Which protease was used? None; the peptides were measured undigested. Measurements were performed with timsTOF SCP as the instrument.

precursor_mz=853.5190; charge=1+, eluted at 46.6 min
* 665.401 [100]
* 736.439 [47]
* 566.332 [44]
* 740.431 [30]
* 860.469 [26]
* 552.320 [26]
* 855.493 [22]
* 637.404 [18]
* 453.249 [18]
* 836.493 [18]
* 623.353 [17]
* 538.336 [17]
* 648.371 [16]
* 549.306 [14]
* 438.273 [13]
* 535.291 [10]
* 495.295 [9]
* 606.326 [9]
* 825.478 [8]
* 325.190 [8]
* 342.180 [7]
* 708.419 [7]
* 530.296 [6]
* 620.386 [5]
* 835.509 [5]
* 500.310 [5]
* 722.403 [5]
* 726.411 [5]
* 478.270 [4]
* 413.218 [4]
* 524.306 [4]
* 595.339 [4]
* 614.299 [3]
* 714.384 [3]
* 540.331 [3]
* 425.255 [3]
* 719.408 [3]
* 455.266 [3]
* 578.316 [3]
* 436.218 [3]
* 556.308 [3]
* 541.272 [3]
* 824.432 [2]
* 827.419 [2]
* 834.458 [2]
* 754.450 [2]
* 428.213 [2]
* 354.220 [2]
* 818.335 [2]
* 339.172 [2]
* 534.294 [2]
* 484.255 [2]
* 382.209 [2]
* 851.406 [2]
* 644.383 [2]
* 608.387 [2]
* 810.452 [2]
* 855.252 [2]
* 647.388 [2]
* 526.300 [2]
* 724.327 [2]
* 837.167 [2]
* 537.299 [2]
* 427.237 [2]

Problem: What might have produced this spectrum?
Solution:
- IPLNGAVAV [0.99]

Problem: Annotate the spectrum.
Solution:
| m/z | ion |
|---|---|
| 325.190 | int(PLN) |
| 342.180 | int(NGAV) |
| 382.209 | int(PLNG) |
| 438.273 | b4 |
| 453.249 | int(PLNGA) |
| 478.270 | b5-NH3 |
| 495.295 | b5 |
| 530.296 | y6 |
| 538.336 | a6 |
| 549.306 | b6-NH3 |
| 552.320 | int(PLNGAV) |
| 566.332 | b6 |
| 637.404 | a7 |
| 647.388 | b7-H2O |
| 648.371 | b7-NH3 |
| 665.401 | b7 |
| 719.408 | b8-NH3 |
| 736.439 | b8 |
| 740.431 | y8 |
| 835.509 | parent-H2O |
| 836.493 | parent-NH3 |

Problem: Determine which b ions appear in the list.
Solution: b4, b5, b6, b7 and b8.

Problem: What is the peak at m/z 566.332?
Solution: Ion: b6. m/z: 566.332. Corresponds to the first 6 residues (IPLNGA), charge 1+.

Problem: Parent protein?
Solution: ATP-binding cassette sub-family C member 3 (ABCC3, O15438), residues 463 to 471.

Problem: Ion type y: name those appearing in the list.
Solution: y6 and y8.